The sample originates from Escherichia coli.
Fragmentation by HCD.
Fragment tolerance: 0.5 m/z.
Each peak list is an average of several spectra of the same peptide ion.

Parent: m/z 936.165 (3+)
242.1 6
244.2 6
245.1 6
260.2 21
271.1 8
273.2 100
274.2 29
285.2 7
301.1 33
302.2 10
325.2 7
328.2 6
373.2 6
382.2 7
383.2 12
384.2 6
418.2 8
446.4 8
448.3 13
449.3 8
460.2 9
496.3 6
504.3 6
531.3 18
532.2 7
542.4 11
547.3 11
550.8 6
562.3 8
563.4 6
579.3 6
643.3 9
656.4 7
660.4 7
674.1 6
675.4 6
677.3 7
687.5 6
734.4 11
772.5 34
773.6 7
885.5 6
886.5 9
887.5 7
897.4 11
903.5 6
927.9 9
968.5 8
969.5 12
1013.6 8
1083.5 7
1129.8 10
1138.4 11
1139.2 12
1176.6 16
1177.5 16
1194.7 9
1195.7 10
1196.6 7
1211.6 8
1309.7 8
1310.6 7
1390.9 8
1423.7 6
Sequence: SAMQLPPETVYAQTLYQIGALATIAR
Confidence: high
Molecular formula: C126H204N32O38S | Theoretical neutral mass: 2805.4735 Da | Share of listed intensity explained: 24% | Bonds covered: 8 of 25 | Order taken from the database: S1-Q4, L5-Q13, T14-L15, G19-L21, T23-R26
What each peak is:
242.1 6 (n/a)
244.2 6 (n/a)
245.1 6 (n/a)
260.2 21 (n/a)
271.1 8 (n/a)
273.2 100 (n/a)
274.2 29 (n/a)
285.2 7 (n/a)
301.1 33 (n/a)
302.2 10 (n/a)
325.2 7 (n/a)
328.2 6 (n/a)
373.2 6 (n/a)
382.2 7 (n/a)
383.2 12 (n/a)
384.2 6 (n/a)
418.2 8 (b4)
446.4 8 (n/a)
448.3 13 (n/a)
449.3 8 (n/a)
460.2 9 (y4)
496.3 6 (n/a)
504.3 6 (n/a)
531.3 18 (y5)
532.2 7 (y5 isotope)
542.4 11 (n/a)
547.3 11 (n/a)
550.8 6 (n/a)
562.3 8 (n/a)
563.4 6 (n/a)
579.3 6 (n/a)
643.3 9 (n/a)
656.4 7 (n/a)
660.4 7 (n/a)
674.1 6 (n/a)
675.4 6 (n/a)
677.3 7 (n/a)
687.5 6 (n/a)
734.4 11 (n/a)
772.5 34 (y8)
773.6 7 (y8 isotope)
885.5 6 (y9)
886.5 9 (n/a)
887.5 7 (n/a)
897.4 11 (b16^2+)
903.5 6 (n/a)
927.9 9 (n/a)
968.5 8 (y18-NH3^2+ or y18-H2O^2+)
969.5 12 (n/a)
1013.6 8 (y10)
1083.5 7 (n/a)
1129.8 10 (y21-H2O^2+ or b21-H2O^2+)
1138.4 11 (b21^2+ or y21^2+)
1139.2 12 (n/a)
1176.6 16 (y11)
1177.5 16 (n/a)
1194.7 9 (n/a)
1195.7 10 (y22^2+)
1196.6 7 (n/a)
1211.6 8 (n/a)
1309.7 8 (n/a)
1310.6 7 (n/a)
1390.9 8 (y13)
1423.7 6 (n/a)